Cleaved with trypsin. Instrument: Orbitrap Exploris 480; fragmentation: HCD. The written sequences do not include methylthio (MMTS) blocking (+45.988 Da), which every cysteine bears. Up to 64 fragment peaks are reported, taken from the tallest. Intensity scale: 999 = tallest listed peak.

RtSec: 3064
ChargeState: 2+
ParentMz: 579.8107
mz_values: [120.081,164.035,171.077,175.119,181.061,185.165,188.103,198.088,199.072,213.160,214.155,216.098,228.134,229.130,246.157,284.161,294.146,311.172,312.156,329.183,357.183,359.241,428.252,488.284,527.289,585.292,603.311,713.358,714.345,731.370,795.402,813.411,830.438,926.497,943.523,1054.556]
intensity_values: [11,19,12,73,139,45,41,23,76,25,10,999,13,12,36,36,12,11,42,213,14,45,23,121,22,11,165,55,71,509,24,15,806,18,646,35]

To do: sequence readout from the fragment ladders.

A precursor at m/z 579.8107 with charge 2+ means a neutral mass of 1157.607 Da.

y series read C-terminus first; origin at water plus a proton (19.018):
y1 175.119: +156.101 = R
y2 246.157: +71.038 = A
y3 359.241: +113.084 = L/I
y4 488.284: +129.043 = E
y5 603.311: +115.027 = D
y6 731.370: +128.059 = Q
y7 830.438: +99.068 = V
y8 943.523: +113.085 = L/I
MH+ minus the last y ion: 215.09 = possibly N + T, or Q + S (order not shown)

b ladder, starting at 1.007 for a proton, read from the N-terminus:
b2 216.098: +215.091 = possibly N + T, or Q + S (order not shown)
b3 329.183: +113.085 = L/I
b4 428.252: +99.069 = V

What the steps support is [215.091]LVQDELAR; they leave the rest open. L = Leu or Ile.

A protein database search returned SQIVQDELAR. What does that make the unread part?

Gap 215.091 -> SQ (215.091)
Its calculated mass is 1157.604 Da, and the precursor gives 1157.607.

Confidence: 0.99
Peak annotations: {"b2": 216.10, "y7": 830.44, "y8": 943.52, "y6": 731.37, "b3": 329.18, "y5": 603.31, "y4": 488.28, "b2-17": 199.07, "y1": 175.12, "y6-17": 714.35, "y6-18": 713.36, "y3": 359.24, "int. IV-28": 185.17, "b3-17": 312.16, "a2": 188.10, "y2": 246.16, "y9-17": 1054.56, "int. IV": 213.16, "b4": 428.25, "b2-18": 198.09, "y9-18^2": 527.29, "y8-17": 926.50, "y7-17": 813.41, "y6-18^2": 357.18, "int. VQ": 228.13, "y2-17": 229.13, "b3-18": 311.17}